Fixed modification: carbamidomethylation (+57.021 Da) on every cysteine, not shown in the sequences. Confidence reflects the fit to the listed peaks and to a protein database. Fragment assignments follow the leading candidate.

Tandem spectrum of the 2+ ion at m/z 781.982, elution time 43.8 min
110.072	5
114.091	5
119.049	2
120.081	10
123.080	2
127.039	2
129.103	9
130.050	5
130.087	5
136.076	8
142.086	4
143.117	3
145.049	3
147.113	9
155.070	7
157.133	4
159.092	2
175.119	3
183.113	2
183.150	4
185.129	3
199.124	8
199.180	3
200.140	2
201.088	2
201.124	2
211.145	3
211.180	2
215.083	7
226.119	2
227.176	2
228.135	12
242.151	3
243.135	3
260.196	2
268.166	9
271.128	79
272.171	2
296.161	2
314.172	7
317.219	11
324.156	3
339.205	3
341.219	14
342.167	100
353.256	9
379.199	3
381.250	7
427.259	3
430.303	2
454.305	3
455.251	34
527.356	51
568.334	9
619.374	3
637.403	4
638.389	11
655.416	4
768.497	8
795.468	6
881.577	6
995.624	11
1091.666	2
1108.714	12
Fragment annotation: y1 = 147.113 | y2 = 260.196 | y3 = 317.219 | y4 = 430.303 | y5 = 527.356 | y6 = 655.416 | y7 = 768.497 | y8 = 881.577 | y9 = 995.624 | y10 = 1108.714 | b1 = 142.086 | b2 = 271.128 | b3 = 342.167 | b4 = 455.251 | b5 = 568.334 | b7 = 795.468 | y1-H2O = 129.103 | y1-NH3 = 130.087 | y6-NH3 = 638.389 | b3-H2O = 324.156 | a1 = 114.091 | a2 = 243.135 | a3 = 314.172 | internal AI-CO = 157.133 | internal PL-CO = 183.150 | internal AI = 185.129 | internal II-CO = 199.180 | internal IN-CO = 200.140 | internal EA = 201.088 | internal PL = 211.145 | internal QP = 226.119 | internal II = 227.176 | internal IN = 228.135 | internal LQ = 242.151 | internal PLG = 268.166 | internal LQP = 339.205 | internal IIN = 341.219 | internal PLGI = 381.250 | internal IINL = 454.305
Candidates: {"(fo)-IEAIINLLQPLGIK": "90%"}
Chemical formula: C73H127N17O20 | Matched intensity: 82% | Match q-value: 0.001 | Protein: Acetolactate synthase small subunit (ilvH, A0A0K2G8V2) | Location: 131-144 | Protein's organism: Nitrospira moscoviensis | Neutral mass: 1561.949 Da | Stretches of unproven order: none

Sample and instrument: The sample material stems from Nitrospira moscoviensis. Sample conditions: strain: M-1; genome: NZ_CP011801.1; material: cells; medium: NOB mineral salts medium with nitrite; setting: membrane bioreactor, steady state; extract: membrane protein fraction (DDM solubilised). Digest: trypsin. The experiment used Q Exactive as its mass spectrometer.